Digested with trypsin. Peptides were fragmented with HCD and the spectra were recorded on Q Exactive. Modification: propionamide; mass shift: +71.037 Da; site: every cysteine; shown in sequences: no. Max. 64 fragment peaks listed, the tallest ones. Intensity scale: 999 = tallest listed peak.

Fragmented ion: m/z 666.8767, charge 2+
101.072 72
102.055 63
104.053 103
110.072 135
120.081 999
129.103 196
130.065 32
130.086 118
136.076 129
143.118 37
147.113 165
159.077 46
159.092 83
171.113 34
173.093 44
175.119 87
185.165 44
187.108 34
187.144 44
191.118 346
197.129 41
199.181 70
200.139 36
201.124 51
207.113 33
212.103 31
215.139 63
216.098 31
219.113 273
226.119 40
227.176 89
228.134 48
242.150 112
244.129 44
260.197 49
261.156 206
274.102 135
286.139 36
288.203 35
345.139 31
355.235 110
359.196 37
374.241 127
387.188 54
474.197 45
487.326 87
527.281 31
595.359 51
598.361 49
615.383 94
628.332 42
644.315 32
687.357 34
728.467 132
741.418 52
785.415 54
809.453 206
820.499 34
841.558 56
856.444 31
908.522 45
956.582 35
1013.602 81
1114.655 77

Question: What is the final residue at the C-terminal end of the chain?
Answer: Lysine (K)

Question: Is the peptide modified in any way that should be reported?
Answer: The answer is no.

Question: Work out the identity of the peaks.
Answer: 147.113: y1+ +K | 261.156: y2+ +N | 374.241: y3+ +I | 487.326: y4+ +I | 615.383: y5+ +Q | 728.467: y6+ +I | 841.558: y7+ +I | 956.582: y8+ +D | 1013.602: y9+ +G | 1114.655: y10+ +T | 219.113: b2+ +FA | 129.103: y1-H2O+ | 130.086: y1-NH3+ | 244.129: y2-NH3+ | 598.361: y5-NH3+ | 474.197: b5-H2O+ | 191.118: a2+ | 159.077: int(TG) | 173.093: int(AT) | 199.181: int(II-CO) | 200.139: int(IN-CO) | 227.176: int(II) | 228.134: int(IN) | 242.150: int(IQ) | 274.102: int(TGD) | 286.139: int(GDI) | 345.139: int(ATGD) | 355.235: int(IIQ) | 387.188: int(TGDI) | 101.072: Imm-Q | 120.081: Imm-F

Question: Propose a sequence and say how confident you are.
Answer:
- FATGDIIQIINK (confident, 99%)